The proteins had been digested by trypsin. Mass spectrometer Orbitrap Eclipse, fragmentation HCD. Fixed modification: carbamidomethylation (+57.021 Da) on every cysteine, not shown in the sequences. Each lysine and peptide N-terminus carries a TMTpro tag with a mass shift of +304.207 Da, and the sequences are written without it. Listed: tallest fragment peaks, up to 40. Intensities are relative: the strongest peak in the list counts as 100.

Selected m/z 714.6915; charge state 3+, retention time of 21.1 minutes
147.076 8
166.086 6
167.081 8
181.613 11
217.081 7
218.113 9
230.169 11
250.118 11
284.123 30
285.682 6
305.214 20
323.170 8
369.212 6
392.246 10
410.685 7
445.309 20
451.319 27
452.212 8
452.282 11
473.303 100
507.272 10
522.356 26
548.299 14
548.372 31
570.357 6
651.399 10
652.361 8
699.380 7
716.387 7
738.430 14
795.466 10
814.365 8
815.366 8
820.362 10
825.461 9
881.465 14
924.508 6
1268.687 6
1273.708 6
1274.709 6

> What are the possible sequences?
1. PAPPQEES[Phospho]PSSEAK, probability 0.98

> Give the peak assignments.
217.081 [int(SE)] | 305.214 [whole tag] | 323.170 [int(PPQ)] | 445.309 [a2] | 451.319 [y1] | 452.212 [int(PPQE)] | 473.303 [b2] | 522.356 [y2] | 570.357 [b3] | 651.399 [y3] | 738.430 [y4] | 795.466 [b5] | 825.461 [y5] | 924.508 [b6]